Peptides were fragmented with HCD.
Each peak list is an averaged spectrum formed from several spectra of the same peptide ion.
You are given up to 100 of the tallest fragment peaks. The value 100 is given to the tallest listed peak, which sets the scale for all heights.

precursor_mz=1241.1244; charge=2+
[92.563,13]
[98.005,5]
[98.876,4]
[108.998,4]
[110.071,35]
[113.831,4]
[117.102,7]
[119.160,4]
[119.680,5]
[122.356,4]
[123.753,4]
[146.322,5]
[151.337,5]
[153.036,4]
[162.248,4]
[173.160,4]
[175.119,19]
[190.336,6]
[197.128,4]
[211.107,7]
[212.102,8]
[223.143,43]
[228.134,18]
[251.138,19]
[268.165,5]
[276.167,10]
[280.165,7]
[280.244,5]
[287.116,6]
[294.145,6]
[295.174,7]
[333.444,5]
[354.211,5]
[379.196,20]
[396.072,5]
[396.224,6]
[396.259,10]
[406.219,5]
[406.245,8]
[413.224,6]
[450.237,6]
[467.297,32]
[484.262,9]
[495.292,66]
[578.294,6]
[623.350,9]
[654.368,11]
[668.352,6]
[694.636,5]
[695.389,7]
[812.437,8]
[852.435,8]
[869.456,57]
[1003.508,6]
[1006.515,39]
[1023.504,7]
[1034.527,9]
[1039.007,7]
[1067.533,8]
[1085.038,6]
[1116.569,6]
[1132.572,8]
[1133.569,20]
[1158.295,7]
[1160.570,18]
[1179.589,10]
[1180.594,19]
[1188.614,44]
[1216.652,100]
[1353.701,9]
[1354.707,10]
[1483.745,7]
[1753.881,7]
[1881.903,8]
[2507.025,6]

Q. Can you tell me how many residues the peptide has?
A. Its length is 23 residues.

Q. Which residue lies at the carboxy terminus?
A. Arginine, written R.

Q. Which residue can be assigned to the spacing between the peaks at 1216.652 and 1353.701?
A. The interval measures 137.049 and matches histidine (H), residue mass 137.059.

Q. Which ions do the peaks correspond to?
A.
  110.07 H immonium
  175.12 y1
  211.11 b2-17
  228.13 b2
  276.17 y2
  413.22 y3
  484.26 y4
  654.37 y6
  668.35 y13-18^2
  812.44 y8
  852.44 b8-18
  869.46 y9
  1006.52 y10
  1216.65 y12
  1353.70 y13
  1354.71 y13 isotope
  1753.88 y17

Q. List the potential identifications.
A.
  VQM[+57.0215]LAQAAEEHPLHGGTGIAHTR | 95%